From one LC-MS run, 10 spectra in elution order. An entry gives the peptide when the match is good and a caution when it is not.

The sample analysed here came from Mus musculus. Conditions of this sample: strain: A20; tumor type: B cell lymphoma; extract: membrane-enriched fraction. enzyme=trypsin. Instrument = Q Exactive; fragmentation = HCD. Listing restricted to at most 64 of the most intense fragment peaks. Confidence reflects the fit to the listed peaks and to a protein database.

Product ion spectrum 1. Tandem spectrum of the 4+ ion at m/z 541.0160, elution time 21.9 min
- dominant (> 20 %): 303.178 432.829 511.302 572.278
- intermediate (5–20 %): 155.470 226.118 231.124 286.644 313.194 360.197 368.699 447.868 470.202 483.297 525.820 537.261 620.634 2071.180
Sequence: RKPEPQQDEESKHPGDQR (uncertain)
Annotated peaks: PQ internal = 226.118, y5^2 = 286.644, y2 = 303.178, b6-NH3^2 = 360.197, b4 = 511.302, y5 = 572.278

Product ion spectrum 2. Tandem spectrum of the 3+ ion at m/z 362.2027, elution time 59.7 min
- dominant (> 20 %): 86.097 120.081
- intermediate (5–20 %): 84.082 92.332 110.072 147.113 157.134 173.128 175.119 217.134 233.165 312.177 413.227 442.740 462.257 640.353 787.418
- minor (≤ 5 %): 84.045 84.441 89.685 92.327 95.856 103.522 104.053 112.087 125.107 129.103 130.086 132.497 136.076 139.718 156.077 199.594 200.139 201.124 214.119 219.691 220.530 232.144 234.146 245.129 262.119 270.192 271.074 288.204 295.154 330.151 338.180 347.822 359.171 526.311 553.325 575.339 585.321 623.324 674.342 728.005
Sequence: LSPFNITHR (secure)
Explained intensity: 66%
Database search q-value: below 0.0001
Organism: Mus musculus
Residues whose order the peaks leave open: L1-S2
Annotated peaks: immonium L/I = 86.097, immonium H = 110.072, immonium R-NH3 = 112.087, immonium F = 120.081, a2 = 173.128, y1 = 175.119, b2 = 201.124, PF-CO internal = 217.134, PF internal = 245.129, FN internal = 262.119, y2-NH3 = 295.154, y2 = 312.177, PFN internal = 359.171, y3 = 413.227, y7^2 = 442.740, y4 = 526.311, y5-NH3 = 623.324, y5 = 640.353, y6 = 787.418

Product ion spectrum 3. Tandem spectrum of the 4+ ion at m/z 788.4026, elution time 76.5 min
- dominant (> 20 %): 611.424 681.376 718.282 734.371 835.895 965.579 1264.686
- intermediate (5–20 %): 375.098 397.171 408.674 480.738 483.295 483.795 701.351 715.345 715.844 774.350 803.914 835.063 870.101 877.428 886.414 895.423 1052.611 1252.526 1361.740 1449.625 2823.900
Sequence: HRGPSAQPEPDTGVTASTPPDSPQEPLLLR (probable)
Explained intensity: 70%
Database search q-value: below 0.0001
Organism: Mus musculus
Residues whose order the peaks leave open: H1-Q7, P8-E9, P10-V14, T15-T18, P20-D21, P23-E25, P26-R30
Annotated peaks: PPDS internal = 397.171, b9^2 = 480.738, y8^2 = 483.295, y5 = 611.424, y12^2 = 681.376, b14^2 = 715.345, b14^2 13C = 715.844, b7 = 734.371, b17-H2O^2 = 835.895, b18-H2O^2 = 886.414, b18^2 = 895.423, y8 = 965.579, y9 = 1052.611, y11 = 1264.686, y12 = 1361.740

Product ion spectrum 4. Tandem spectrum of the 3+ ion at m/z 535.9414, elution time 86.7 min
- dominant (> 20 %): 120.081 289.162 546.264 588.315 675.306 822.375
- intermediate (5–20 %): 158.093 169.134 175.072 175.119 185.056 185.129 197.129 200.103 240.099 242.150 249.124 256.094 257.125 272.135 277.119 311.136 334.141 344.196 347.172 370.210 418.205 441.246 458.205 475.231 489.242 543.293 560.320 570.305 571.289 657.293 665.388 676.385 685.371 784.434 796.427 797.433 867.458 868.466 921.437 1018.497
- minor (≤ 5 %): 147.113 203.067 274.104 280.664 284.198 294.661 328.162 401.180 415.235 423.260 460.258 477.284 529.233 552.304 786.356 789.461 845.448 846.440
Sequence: IQQAFPVFEGAEGGR (secure)
Explained intensity: 80%
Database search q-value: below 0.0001
Residues whose order the peaks leave open: I1-Q2
Annotated peaks: immonium F = 120.081, y1-NH3 = 158.093, PV-CO internal = 169.134, y1 = 175.119, PV internal = 197.129, QA internal = 200.103, b2 = 242.150, FE-CO internal = 249.124, QQ internal = 257.125, y3-NH3 = 272.135, FE internal = 277.119, y3 = 289.162, QQA internal = 328.162, FEG internal = 334.141, FPV internal = 344.196, QAF internal = 347.172, b3 = 370.210, y4-NH3 = 401.180, AFPV internal = 415.235, y4 = 418.205, b4 = 441.246, QQAF internal = 475.231, y5 = 489.242, y6-NH3 = 529.233, y6 = 546.264, a5 = 560.320, b5-H2O = 570.305, b5-NH3 = 571.289, b5 = 588.315, y7-H2O = 657.293, y7 = 675.306, b6 = 685.371, b7 = 784.434, y8 = 822.375, y9 = 921.437, y10 = 1018.497

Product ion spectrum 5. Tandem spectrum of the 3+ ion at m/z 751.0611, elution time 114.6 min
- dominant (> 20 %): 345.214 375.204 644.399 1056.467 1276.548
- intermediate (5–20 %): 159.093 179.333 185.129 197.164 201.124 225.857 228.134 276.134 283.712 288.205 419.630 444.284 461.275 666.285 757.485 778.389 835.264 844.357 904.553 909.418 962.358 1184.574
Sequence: IAVDHNQMFQYFITVVPTK (secure)
Explained intensity: 50%
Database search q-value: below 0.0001
Organism: Mus musculus
Residues whose order the peaks leave open: I1-A2, V3-Q7, F9-Y11, T14-V15, P17-K19
Annotated peaks: b2 = 185.129, TV internal = 201.124, FQ internal = 276.134, y3 = 345.214, y4 = 444.284, FITV internal = 461.275, y6 = 644.399, y7 = 757.485, b7 = 778.389, y8 = 904.553, b8 = 909.418

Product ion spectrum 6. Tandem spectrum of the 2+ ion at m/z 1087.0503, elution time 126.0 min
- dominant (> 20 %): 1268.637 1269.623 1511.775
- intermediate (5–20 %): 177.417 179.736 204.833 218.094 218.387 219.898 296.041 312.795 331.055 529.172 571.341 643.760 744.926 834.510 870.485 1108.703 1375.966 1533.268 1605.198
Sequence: QVFTWSGVPEGDGLEWPIR (uncertain)
Annotated peaks: y4 = 571.341, y7 = 870.485, y11 = 1268.637, y14 = 1511.775

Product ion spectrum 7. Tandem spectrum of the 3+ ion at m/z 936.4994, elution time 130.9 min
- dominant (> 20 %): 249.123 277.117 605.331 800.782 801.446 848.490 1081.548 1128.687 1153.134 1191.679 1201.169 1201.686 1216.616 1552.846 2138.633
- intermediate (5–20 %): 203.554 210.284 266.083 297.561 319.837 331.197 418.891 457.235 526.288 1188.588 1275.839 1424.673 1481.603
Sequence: EFMPPGLQELIPFVKPAPIDQEPSK (probable)
Explained intensity: 37%
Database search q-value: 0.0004
Organism: Mus musculus
Residues whose order the peaks leave open: E1-F2, P4-I11, P12-V14, P16-A17, P18-E22, P23-K25
Annotated peaks: a2 = 249.123, b2 = 277.117, y3 = 331.197, y8^2 = 457.235, y11^2 = 605.331, y22^3 = 800.782, y10 = 1081.548, y14 = 1552.846

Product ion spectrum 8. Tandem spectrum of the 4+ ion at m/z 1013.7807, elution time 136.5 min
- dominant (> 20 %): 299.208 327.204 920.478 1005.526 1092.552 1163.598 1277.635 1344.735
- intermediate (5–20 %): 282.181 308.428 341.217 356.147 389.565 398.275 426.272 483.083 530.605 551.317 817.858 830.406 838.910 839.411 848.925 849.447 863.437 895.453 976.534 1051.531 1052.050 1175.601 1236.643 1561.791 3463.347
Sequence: AVGVVPQDAVLFHNTIYYNLLYGNINASPEEVYAVAK (probable)
Explained intensity: 62%
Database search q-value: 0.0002
Organism: Mus musculus
Residues whose order the peaks leave open: A1-V4, P6-N19, L20-Y22, G23-I25, P29-V32, Y33-K37
Annotated peaks: y3-H2O = 299.208, b4 = 327.204, NLL internal = 341.217, PEE internal = 356.147, a5 = 398.275, b5 = 426.272, y5 = 551.317, y9 = 1005.526, b19^2 = 1051.531, y10 = 1092.552, y11 = 1163.598, y12 = 1277.635, y15 = 1561.791

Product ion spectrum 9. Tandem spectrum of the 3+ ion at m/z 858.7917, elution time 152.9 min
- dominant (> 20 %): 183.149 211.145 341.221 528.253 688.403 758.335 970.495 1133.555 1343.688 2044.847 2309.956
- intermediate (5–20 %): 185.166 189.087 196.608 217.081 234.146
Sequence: LVQLYAVVSEEPIYIVTEYMSK (probable)
Explained intensity: 89%
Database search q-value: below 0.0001
Organism: Mus musculus
Residues whose order the peaks leave open: L1-Q3, L4-A6, V7-E11, P12-I13, I15-V16, T17-E18, Y19-M20, S21-K22
Annotated peaks: PI-CO internal = 183.149, a2 = 185.166, SE-CO internal = 189.087, PI internal = 211.145, SE internal = 217.081, y2 = 234.146, b3 = 341.221, y4 = 528.253, b6 = 688.403, y6 = 758.335, y8 = 970.495, y9 = 1133.555, y11 = 1343.688

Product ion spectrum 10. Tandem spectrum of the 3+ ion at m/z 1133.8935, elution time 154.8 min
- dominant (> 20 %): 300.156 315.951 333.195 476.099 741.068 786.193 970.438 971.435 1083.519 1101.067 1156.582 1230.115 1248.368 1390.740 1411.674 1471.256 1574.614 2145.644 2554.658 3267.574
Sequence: DALC(+57.02)C(+57.02)PLLEQPNIVHDLSAAVLSYC(+57.02)QVWK (uncertain)
Annotated peaks: b3 = 300.156, y2 = 333.195, y7 = 970.438, y7 13C = 971.435, y8 = 1083.519, y24^2 = 1390.740, b25-H2O^2 = 1411.674, y28-NH3 = 3267.574